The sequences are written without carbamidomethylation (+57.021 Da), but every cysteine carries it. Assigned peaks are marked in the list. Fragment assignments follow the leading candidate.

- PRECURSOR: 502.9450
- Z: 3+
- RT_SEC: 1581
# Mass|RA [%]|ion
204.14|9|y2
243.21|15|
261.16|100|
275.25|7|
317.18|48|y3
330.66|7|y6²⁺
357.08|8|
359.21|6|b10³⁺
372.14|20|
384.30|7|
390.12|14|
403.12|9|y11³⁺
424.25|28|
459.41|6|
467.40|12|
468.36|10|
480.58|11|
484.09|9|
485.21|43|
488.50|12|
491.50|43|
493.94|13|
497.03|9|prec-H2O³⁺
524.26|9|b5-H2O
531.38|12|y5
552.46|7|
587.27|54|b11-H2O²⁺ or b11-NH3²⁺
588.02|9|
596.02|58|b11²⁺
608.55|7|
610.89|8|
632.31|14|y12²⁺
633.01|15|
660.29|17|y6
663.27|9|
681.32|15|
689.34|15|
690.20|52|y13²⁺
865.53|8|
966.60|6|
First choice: KDGKLTGFEVDLGK
Confidence: 99%
Mods: none | Precursor mass error: +2.8 ppm | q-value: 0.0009 | Measured neutral mass: 1505.813 Da

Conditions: The material is from Lactiplantibacillus plantarum WCFS1. The sample: strain: WCFS1; material: culture supernatant proteins; medium: chemically defined medium; extract: TCA precipitation, SDS-PAGE gel slices; genotype: lgt deletion mutant; fraction: gel slice 5. The proteins were cleaved with trypsin. Instrument used: LTQ Orbitrap. Fragmentation used: CID. Fragment masses are of low resolution, good to about 0.5 m/z.